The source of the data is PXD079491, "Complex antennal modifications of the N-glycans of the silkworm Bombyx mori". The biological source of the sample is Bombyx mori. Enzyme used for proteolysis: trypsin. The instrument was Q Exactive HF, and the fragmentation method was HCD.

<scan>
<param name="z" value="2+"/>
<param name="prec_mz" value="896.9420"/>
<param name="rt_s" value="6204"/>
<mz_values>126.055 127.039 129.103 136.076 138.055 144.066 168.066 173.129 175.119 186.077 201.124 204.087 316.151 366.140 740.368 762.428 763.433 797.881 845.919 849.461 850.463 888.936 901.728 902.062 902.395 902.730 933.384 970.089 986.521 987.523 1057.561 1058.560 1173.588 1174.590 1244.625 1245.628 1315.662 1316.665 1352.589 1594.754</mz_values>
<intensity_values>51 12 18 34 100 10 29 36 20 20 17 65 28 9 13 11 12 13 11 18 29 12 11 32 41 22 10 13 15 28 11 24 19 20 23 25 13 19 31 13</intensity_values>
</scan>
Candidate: TVDYAADAHSGFNAVVR
Est. probability: 0.90
Molecular formula: C78H117N23O26; Monoisotopic mass: 1791.8540 Da; Precursor mass error: +8.6 ppm; Bond coverage: 7 of 16; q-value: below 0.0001; Protein: Putative cuticle protein (BmorCPR63, C0H6Q5); Taxon: Bombyx mori; Stretches of unproven order: T1-V2, Y4-D7, G11-V16
Fragment assignments: [(136.076, "Y immonium"), (173.129, "a2"), (175.119, "y1"), (201.124, "b2"), (316.151, "b3"), (762.428, "y7"), (849.461, "y8"), (986.521, "y9"), (1057.561, "y10")]